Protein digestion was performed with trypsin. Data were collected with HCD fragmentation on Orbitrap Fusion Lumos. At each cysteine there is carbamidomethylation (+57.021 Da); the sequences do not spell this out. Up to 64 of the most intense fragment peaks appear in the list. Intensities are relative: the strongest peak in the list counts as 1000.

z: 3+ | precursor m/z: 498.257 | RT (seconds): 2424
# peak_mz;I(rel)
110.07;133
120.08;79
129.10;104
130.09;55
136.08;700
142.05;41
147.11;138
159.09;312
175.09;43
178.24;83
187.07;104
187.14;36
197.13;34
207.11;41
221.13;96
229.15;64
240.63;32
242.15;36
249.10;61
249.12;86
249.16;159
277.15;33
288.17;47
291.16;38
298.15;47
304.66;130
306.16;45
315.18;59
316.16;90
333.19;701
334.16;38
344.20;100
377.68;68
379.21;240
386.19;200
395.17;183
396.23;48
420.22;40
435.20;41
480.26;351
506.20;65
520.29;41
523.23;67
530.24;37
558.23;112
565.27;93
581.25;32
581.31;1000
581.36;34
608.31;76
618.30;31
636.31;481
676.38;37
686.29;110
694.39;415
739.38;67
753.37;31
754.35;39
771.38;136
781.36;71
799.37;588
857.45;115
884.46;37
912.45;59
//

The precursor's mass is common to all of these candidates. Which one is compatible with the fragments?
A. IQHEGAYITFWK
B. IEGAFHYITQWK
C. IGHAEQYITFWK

A, namely IQHEGAYITFWK. The b and y ion matches total 14 for A, 2 for B and 12 for C.

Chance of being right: 99%
Fragment annotation:
ion	m/z
y1	147.11
y2	333.19
y3	480.26
y3 2+	240.63
y4	581.31
y4 2+	291.16
y5	694.39
y6	857.45
b2	242.15
b3	379.21
b5	565.27
b6	636.31
b7	799.37
b8	912.45
y1-H2O	129.10
y1-NH3	130.09
y2-H2O	315.18
y2-NH3	316.16
y5-H2O	676.38
y6-H2O 2+	420.22
b6-H2O	618.30
b7-H2O	781.36
a6	608.31
a7	771.38
a8	884.46
internal EG	187.07
internal TF-CO	221.13
internal TF	249.12
internal YI-CO	249.16
internal YI	277.15
internal FW-CO	306.16
internal FW	334.16
internal QHE	395.17
internal TFW	435.20
imm. H	110.07
imm. F	120.08
imm. Y	136.08
imm. W	159.09